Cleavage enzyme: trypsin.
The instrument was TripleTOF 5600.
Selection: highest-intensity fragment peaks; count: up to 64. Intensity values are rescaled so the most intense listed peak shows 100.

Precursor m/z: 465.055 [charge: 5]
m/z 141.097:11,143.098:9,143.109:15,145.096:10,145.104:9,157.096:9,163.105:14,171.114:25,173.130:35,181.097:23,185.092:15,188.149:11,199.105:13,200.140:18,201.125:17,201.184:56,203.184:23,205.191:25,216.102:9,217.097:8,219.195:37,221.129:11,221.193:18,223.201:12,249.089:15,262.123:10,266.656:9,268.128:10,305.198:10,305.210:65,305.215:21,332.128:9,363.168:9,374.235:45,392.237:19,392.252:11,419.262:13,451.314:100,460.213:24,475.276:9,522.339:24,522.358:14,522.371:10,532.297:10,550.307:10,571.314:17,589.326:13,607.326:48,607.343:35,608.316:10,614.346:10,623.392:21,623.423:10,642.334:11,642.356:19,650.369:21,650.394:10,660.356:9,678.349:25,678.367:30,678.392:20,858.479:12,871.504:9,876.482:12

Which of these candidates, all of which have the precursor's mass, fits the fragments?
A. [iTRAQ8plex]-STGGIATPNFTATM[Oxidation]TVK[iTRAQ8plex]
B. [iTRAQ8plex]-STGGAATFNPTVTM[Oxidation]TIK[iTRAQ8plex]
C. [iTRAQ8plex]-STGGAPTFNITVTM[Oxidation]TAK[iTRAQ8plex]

Answer C: [iTRAQ8plex]-STGGAPTFNITVTM[Oxidation]TAK[iTRAQ8plex]. Count of matched b and y ions: 4 for A, 5 for B and 8 for C.

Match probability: 99%
Assigned peaks:
305.210  intact tag
392.237  b1
451.314  y1
460.213  internal-PTFN
475.276  b2-H2O
522.358  y2
532.297  b3-H2O
550.307  b3
589.326  b4-H2O
607.343  b4
623.392  y3
650.369  a5
660.356  b5-H2O
678.367  b5
858.479  b7-H2O
876.482  b7